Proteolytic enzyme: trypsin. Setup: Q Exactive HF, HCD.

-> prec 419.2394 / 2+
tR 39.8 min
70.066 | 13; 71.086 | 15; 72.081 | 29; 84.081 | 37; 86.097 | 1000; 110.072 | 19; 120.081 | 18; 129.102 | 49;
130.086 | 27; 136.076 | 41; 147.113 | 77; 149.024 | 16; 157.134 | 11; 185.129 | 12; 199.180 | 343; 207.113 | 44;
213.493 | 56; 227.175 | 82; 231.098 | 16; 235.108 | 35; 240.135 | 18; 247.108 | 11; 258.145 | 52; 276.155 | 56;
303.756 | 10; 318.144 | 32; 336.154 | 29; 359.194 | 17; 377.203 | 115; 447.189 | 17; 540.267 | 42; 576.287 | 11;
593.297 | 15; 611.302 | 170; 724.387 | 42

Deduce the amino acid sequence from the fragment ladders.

The precursor ion (m/z 419.2394, charge 2+) has a neutral mass of 836.464 Da.

y series (read from the C-terminus; start 19.018, water plus a proton):
y1 147.113: +128.095 = K
y2 276.155: +129.042 = E
y3 377.203: +101.048 = T
y4 540.267: +163.064 = Y
y5 611.302: +71.035 = A
y6 724.387: +113.085 = L/I
Gap from the last y ion to MH+: 113.08 = L/I

We match the spectrum to LLAYTEK, calculated mass 836.464 Da. The mass differences alone cannot distinguish L from I.

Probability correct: 99%
Marked peaks: immonium L/I at 86.097, a2+ at 199.180, y5+ at 611.302, y3+ at 377.203, b2+ at 227.175, y1+ at 147.113, y2+ at 276.155, y2-H2O+ at 258.145, y1-H2O+ at 129.102, AY-CO internal at 207.113, y4+ at 540.267, y6+ at 724.387, immonium Y at 136.076, immonium K-NH3 at 84.081, AY internal at 235.108, AYT-H2O internal at 318.144, AYT internal at 336.154, y1-NH3+ at 130.086, y3-H2O+ at 359.194, TE internal at 231.098, y5-H2O+ at 593.297, LA internal at 185.129, LA-CO internal at 157.134